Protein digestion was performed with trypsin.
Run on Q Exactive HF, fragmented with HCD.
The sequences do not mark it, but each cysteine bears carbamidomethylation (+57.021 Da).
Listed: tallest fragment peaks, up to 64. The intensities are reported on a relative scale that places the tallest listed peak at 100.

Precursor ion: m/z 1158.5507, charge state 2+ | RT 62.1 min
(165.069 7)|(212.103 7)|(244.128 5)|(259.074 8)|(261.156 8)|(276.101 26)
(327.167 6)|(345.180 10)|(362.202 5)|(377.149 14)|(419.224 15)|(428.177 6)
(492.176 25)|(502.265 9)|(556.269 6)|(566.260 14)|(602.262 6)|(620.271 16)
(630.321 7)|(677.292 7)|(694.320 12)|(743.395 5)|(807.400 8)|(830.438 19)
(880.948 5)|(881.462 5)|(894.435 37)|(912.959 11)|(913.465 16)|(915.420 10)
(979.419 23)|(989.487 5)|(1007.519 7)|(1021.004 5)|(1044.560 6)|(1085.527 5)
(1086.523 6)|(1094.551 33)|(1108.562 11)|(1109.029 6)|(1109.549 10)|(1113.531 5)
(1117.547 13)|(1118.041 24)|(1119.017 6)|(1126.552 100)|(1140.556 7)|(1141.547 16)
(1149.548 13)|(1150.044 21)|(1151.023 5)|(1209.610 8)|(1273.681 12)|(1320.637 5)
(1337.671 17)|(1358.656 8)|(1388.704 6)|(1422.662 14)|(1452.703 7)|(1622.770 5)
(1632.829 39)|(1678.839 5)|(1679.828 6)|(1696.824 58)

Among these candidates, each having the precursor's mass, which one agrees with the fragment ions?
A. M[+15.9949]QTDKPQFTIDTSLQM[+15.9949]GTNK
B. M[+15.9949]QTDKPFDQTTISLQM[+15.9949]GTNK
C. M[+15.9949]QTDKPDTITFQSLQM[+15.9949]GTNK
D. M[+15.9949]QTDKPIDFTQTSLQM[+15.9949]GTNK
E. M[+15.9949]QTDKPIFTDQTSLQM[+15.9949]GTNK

B. Per candidate, the matched b and y ions number 16 for A, 22 for B, 16 for C, 16 for D and 16 for E.

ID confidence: 99%
Peak annotations: 212.103: b2-CH4SO | 244.128: y2-NH3 | 259.074: b2-NH3 | 261.156: y2 | 276.101: b2 | 345.180: y3-NH3 | 362.202: y3 | 377.149: b3 | 419.224: y4 | 428.177: b4-CH4SO | 492.176: b4 | 502.265: y5-CH4SO | 556.269: b5-CH4SO | 566.260: y5 | 602.262: b5-H2O | 620.271: b5 | 630.321: y6-CH4SO | 677.292: y6-NH3 | 694.320: y6 | 807.400: y7 | 830.438: y8-CH4SO | 894.435: y8 | 912.959: y16²⁺ | 913.465: y16²⁺ M+1 | 915.420: b8-CH4SO | 979.419: b8 | 1007.519: y9 | 1021.004: y18²⁺ | 1108.562: y10 | 1126.552: parent-CH4SO²⁺ | 1149.548: parent-H2O²⁺ | 1150.044: parent-NH3²⁺ | 1209.610: y11 | 1273.681: y12-CH4SO | 1320.637: y12-NH3 | 1337.671: y12 | 1358.656: b12-CH4SO | 1388.704: y13-CH4SO | 1422.662: b12 | 1452.703: y13 | 1622.770: b14 | 1632.829: y15-CH4SO | 1696.824: y15